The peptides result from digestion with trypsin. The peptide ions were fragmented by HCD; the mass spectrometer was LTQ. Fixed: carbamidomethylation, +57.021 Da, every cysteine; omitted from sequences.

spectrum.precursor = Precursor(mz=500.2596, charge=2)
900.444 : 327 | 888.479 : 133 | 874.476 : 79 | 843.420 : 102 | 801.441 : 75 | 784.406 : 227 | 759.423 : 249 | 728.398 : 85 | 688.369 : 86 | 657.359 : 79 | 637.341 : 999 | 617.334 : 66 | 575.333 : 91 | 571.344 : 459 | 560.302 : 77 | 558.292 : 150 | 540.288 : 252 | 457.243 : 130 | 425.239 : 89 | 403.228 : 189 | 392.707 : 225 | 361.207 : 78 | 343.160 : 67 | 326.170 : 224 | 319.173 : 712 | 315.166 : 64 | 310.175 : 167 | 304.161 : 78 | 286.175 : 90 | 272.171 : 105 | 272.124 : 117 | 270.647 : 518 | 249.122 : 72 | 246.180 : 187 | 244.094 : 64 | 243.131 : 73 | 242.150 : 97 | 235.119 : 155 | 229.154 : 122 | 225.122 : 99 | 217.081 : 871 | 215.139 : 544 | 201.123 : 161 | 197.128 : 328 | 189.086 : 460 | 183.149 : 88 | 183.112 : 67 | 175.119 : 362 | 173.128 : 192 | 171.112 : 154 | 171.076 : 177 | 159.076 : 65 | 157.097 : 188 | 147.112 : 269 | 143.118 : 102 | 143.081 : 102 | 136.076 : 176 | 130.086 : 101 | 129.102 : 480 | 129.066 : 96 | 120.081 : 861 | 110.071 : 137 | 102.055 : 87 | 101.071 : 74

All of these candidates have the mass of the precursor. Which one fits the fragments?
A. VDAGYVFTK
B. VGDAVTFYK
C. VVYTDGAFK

B (VGDAVTFYK). Count of matched b and y ions: 4 for A, 11 for B and 2 for C.

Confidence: 99%
Interpreted peaks: 120.081 (imm F) | 129.102 (a2) | 130.086 (y1-NH3) | 136.076 (imm Y) | 147.112 (y1) | 157.097 (b2) | 244.094 (internal-GDA) | 270.647 (y4-H2O++) | 272.124 (b3) | 310.175 (y2) | 315.166 (a4) | 343.160 (b4) | 457.243 (y3) | 558.292 (y4) | 657.359 (y5) | 728.398 (y6) | 843.420 (y7) | 900.444 (y8)